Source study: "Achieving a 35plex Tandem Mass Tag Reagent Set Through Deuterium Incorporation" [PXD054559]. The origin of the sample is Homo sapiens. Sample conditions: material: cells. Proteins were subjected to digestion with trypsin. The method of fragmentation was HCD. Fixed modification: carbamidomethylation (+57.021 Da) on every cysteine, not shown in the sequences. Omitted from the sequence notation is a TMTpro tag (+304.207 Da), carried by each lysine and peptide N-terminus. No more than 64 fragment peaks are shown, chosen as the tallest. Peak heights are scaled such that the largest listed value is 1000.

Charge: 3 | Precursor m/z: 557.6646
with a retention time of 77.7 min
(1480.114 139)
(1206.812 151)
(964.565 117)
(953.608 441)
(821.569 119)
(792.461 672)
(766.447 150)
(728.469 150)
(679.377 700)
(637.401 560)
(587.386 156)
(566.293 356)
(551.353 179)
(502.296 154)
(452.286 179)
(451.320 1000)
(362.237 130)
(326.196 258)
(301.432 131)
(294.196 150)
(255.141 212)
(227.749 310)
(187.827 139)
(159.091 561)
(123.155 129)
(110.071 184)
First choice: GM(+15.99)GILLEWK
Est. probability: 99%
Elemental formula: C65[13C]14H129N13[15N]4O19S; Theoretical neutral mass: 1669.9722 Da; Mass error: -0.2 ppm; Explained intensity: 58%; Cleavages seen: 7 of 8; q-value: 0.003; Taxon: Homo sapiens; Measured neutral mass: 1669.972 Da; Residues whose order the peaks leave open: M2-G3
Matched peaks:
y1: 451.320
b4: 679.377
b5: 792.461
immonium W: 159.091
y2: 637.401
b3: 566.293
b3-CH4SO: 502.296
y3: 766.447
b1: 362.237